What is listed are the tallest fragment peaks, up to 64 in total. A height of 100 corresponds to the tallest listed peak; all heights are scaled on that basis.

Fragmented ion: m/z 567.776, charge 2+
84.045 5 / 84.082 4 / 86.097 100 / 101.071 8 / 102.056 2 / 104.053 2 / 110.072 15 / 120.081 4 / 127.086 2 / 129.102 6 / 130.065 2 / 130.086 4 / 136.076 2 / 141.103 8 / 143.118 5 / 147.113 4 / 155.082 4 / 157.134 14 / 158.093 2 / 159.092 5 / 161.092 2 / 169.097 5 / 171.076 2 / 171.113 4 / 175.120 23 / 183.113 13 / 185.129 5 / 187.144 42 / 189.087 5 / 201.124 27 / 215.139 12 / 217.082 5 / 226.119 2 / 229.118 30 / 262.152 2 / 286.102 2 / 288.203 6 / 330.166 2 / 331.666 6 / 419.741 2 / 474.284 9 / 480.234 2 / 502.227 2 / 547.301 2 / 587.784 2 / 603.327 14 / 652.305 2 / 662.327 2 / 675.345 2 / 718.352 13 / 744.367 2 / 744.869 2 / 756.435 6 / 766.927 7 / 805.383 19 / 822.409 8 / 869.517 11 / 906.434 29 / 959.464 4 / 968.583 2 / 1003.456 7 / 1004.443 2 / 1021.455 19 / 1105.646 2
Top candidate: LDTSDEWIR 99%
PTMs: none; Calculated mass: 1133.5353 Da; Organism: Paracoccus denitrificans; Order taken from the database: none
Identified fragments: 84.045 = immonium E-H2O; 86.097 = immonium L/I; 102.056 = immonium E; 158.093 = y1-NH3; 159.092 = immonium W; 161.092 = TS-CO internal; 171.076 = TS-H2O internal; 175.120 = y1; 189.087 = TS internal; 201.124 = a2; 217.082 = DT internal; 229.118 = b2; 288.203 = y2; 330.166 = b3; 474.284 = y3; 502.227 = y8-H2O++; 603.327 = y4; 718.352 = y5; 805.383 = y6; 906.434 = y7; 1003.456 = y8-H2O; 1004.443 = y8-NH3; 1021.455 = y8

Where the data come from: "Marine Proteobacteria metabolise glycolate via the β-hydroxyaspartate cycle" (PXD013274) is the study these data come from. Source organism: Paracoccus denitrificans PD1222. The sample: strain: PD1222; material: cells; time: mid-exponential phase; extract: SDS lysate, tryptic peptides (SP3). Enzyme: trypsin. Tandem mass spectra were obtained on Q Exactive.